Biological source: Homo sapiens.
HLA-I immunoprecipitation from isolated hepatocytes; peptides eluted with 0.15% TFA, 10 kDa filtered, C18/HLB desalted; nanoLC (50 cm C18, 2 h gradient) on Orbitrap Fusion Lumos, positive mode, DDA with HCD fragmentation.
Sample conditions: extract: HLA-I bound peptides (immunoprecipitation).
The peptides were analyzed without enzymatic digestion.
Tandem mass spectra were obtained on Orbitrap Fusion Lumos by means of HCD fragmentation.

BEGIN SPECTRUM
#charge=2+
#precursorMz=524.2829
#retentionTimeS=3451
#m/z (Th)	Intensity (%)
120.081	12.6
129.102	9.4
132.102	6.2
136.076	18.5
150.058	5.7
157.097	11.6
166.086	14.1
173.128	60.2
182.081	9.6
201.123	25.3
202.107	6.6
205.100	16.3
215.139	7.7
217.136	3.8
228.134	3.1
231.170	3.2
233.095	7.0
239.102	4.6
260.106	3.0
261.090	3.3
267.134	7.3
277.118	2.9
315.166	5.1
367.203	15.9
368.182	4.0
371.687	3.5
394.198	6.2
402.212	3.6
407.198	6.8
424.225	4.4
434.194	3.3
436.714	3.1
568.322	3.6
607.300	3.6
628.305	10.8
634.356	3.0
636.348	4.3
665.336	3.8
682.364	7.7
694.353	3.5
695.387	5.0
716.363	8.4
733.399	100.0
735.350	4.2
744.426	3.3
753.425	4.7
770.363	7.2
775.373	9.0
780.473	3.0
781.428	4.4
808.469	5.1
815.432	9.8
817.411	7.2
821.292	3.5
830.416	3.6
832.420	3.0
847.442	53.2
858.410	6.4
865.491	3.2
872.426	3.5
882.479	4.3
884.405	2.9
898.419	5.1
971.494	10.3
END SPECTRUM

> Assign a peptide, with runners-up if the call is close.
{"SLNPNRVTF": 0.99}

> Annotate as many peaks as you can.
120.081 -> immonium F | 166.086 -> y1 | 173.128 -> a2 | 201.123 -> b2 | 228.134 -> LN internal | 267.134 -> y2 | 315.166 -> b3 | 367.203 -> y6^2 | 424.225 -> y7^2 | 568.322 -> PNRVT internal | 636.348 -> y5 | 665.336 -> b6-NH3 | 682.364 -> b6 | 733.399 -> y6 | 781.428 -> b7 | 830.416 -> y7-NH3 | 847.442 -> y7 | 882.479 -> b8

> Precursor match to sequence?
Referenced to the computed m/z of 524.2827, the error is +0.3 ppm.

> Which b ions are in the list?
b2, b3, b6, b7 and b8.

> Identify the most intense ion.
Peak at m/z 733.399, assigned y6: the last 6 residues (PNRVTF), charge 1+.

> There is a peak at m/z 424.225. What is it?
m/z: 424.225 | Ion: y7^2 | Description: the last 7 residues (NPNRVTF), charge 2+